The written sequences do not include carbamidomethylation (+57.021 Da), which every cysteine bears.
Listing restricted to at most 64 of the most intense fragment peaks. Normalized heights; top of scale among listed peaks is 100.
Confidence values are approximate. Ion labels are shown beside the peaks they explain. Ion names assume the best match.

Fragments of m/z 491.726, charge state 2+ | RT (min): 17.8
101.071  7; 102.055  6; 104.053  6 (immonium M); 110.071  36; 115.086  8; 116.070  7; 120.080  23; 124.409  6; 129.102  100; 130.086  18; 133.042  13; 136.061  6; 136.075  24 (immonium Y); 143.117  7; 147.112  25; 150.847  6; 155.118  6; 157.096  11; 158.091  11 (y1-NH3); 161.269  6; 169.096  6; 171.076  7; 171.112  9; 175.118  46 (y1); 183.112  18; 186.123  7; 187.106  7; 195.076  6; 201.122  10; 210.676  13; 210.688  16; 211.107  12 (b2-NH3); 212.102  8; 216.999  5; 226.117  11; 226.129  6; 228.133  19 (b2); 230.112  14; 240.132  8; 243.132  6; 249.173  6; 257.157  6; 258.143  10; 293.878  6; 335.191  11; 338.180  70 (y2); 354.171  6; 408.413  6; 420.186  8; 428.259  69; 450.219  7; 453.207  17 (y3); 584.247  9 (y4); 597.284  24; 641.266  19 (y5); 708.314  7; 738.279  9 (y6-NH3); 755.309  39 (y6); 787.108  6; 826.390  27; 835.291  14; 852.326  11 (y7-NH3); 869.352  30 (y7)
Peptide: LNNGMDYR [very high]
Formula: C40H63N13O14S
Theoretical neutral mass: 981.4338 Da
Matched intensity: 33%
Protein: U6 snRNA-associated Sm-like protein LSm6 (LOC116296805, A0A6P8I7T4)
Observed mass: 981.437 Da

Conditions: Sample origin: Actinia fragacea. Sample details: extract: SDT buffer protein extract, trypsin digest. Peptides were produced with trypsin as the protease. Which instrument? Q Exactive HF.